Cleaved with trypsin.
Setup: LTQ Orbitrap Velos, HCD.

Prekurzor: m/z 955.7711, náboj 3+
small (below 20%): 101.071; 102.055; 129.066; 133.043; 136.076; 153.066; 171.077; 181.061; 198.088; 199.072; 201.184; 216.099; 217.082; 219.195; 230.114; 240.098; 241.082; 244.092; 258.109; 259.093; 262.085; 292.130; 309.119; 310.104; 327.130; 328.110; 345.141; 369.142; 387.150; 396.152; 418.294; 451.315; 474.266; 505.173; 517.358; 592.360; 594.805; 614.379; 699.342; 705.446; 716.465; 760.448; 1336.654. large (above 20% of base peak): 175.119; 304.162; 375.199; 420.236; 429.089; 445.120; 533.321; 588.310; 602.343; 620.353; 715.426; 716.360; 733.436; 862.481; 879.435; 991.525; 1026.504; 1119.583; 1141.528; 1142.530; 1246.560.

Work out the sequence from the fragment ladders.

Converting the precursor at m/z 955.7711 (3+) to neutral mass gives 2864.291 Da.

The y series is read from the C-terminus and starts from water plus a proton (19.018):
y1 175.119: +156.101 = R
y2 304.162: +129.043 = E
y3 375.199: +71.037 = A
y4 474.266: +99.067 = V
y5 588.310: +114.044 = N
y6 716.360: +128.050 = Q
y7 879.435: +163.075 = Y
y8 1026.504: +147.069 = F
y9 1141.528: +115.024 = D
End of the y ladder to MH+: 1723.77 = an unassigned stretch

The b-ion series, read from the N-terminus, with a start of 1.007 (one proton):
b1 420.236: +419.229 = D with the terminal +304.21
b2 533.321: +113.085 = L/I
b3 620.353: +87.032 = S
b4 733.436: +113.083 = L/I
b5 862.481: +129.045 = E
b6 991.525: +129.044 = E
b7 1119.583: +128.058 = Q

Joining the ladders at b 1119.583 and y 1141.528: 605.20 = an unassigned stretch

From these steps alone: [iTRAQ8plex]-DLSLEEQ[gap 605.20]DFYQNVAER. Each L may be isoleucine.

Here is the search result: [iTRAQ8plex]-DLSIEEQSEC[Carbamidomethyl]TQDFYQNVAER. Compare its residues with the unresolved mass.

605.20: SEC[Carbamidomethyl]TQ, 605.212 by calculation
Calculated mass 2864.308 Da; observed 2864.291 Da.

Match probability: 90%
Marked peaks: 101.071 = Q immonium | 102.055 = E immonium | 133.043 = C(cam) immonium | 136.076 = Y immonium | 175.119 = y1 | 198.088 = internal-QS-H2O | 199.072 = internal-SE-H2O | 216.099 = internal-QS | 217.082 = internal-SE | 230.114 = internal-TQ | 240.098 = internal-EQ-H2O | 241.082 = internal-EE-H2O | 244.092 = internal-QD | 258.109 = internal-EQ | 259.093 = internal-EE | 262.085 = internal-C[Carbamidomethyl]T | 292.130 = internal-YQ | 304.162 = y2 | 327.130 = internal-EQS-H2O | 345.141 = internal-EQS | 369.142 = internal-EEQ-H2O | 375.199 = y3 | 387.150 = internal-EEQ | 420.236 = b1 | 474.266 = y4 | 505.173 = internal-QSEC[Carbamidomethyl] | 533.321 = b2 | 588.310 = y5 | 592.360 = a3 | 602.343 = b3-H2O | 620.353 = b3 | 699.342 = y6-NH3 | 705.446 = a4 | 715.426 = b4-H2O | 716.360 = y6 | 733.436 = b4 | 862.481 = b5 | 879.435 = y7 | 991.525 = b6 | 1026.504 = y8 | 1119.583 = b7 | 1141.528 = y9 | 1142.530 = y9 M+1